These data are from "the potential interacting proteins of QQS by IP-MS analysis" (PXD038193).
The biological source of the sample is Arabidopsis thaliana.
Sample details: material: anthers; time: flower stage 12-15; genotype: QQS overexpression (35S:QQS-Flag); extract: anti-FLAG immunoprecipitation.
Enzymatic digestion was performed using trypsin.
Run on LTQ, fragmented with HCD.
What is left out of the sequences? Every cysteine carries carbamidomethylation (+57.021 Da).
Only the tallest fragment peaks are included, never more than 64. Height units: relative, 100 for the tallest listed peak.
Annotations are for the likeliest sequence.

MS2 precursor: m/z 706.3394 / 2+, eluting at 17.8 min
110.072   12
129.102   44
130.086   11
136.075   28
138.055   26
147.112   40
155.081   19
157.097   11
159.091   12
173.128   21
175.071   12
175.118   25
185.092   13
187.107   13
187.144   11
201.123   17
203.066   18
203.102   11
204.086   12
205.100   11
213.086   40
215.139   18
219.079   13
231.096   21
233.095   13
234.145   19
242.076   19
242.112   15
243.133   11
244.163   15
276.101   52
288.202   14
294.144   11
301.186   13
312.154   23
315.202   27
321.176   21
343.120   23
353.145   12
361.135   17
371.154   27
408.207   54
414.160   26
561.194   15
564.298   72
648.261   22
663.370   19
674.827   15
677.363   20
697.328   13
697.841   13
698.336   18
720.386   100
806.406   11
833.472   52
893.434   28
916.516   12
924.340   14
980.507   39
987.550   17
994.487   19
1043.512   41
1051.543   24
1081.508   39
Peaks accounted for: 147.112 (y1 +K), 234.145 (y2 +S), 321.176 (y3 +S), 408.207 (y4 +S), 564.298 (y6 +GV), 663.370 (y7 +V), 720.386 (y8 +G), 833.472 (y9 +L), 980.507 (y10 +M[+15.9949]), 1051.543 (y11 +A), 203.066 (b2 +DS), 361.135 (b4 +GT), 129.102 (y1-H2O), 130.086 (y1-NH3), 987.550 (y11-CH4SO), 242.076 (b3-H2O), 414.160 (b5-H2O), 561.194 (b6-H2O), 175.071 (a2), 697.328 (parent-H2O(2+)), 157.097 (int(GV)), 187.107 (int(VS)), 219.079 (int(AM[+15.9949]))
Leading candidate: DSGTAM[+15.9949]LGVGVSSSK (prob. 99%)
Chemical formula: C56H98N16O24S
Calculated monoisotopic mass: 1410.6661 Da
Error: -1.3 ppm
Observed mass: 1410.664 Da
Residues whose order the peaks leave open: D1-S2, G3-T4, G10-V11